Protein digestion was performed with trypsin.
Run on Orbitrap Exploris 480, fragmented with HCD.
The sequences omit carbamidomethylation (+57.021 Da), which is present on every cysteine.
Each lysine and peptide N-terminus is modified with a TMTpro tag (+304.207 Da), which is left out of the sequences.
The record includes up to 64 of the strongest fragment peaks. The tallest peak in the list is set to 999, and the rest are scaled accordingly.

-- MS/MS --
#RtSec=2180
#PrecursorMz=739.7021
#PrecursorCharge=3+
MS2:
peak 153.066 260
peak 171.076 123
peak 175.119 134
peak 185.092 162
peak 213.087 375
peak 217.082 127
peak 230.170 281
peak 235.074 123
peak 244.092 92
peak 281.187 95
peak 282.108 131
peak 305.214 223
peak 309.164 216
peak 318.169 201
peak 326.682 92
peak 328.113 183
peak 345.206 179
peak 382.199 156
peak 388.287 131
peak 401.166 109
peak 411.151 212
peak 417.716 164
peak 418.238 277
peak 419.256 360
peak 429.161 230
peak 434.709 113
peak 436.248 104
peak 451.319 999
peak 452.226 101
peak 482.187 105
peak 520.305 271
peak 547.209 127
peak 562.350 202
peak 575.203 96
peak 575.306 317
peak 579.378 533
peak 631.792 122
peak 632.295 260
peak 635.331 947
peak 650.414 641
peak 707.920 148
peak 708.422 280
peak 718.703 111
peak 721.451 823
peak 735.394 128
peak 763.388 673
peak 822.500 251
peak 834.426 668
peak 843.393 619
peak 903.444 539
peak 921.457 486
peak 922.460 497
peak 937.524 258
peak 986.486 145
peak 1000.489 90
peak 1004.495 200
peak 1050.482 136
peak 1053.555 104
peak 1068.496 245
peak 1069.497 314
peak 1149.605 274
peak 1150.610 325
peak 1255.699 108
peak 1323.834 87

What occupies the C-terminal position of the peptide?
The residue is lysine (K).

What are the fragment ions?
451.319 [y_1] | 579.378 [y_2] | 650.414 [y_3] | 721.451 [y_4] | 822.500 [y_5] | 937.524 [y_6] | 1149.605 [y_8] | 575.306 [y_8^2] | 419.256 [b_1] | 520.305 [b_2] | 635.331 [b_3] | 763.388 [b_4] | 834.426 [b_5] | 921.457 [b_6] | 1068.496 [b_7] | 562.350 [y_2-17] | 903.444 [b_6-18] | 1004.495 [b_7-64] | 1050.482 [b_7-18] | 735.394 [a_4] | 185.092 [int(PD-28)] | 213.087 [int(PD)] | 217.082 [int(TD)] | 235.074 [int(SM(+15.99))] | 244.092 [int(DQ)] | 328.113 [int(PDN(+0.98))] | 429.161 [int(PDN(+0.98)T)] | 305.214 [whole tag] | 922.460 [b_6+i] | 1069.497 [b_7+i] | 1150.610 [y_8+i]

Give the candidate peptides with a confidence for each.
NTDQASM(+15.99)PDN(+0.98)TAAQK, probability 99%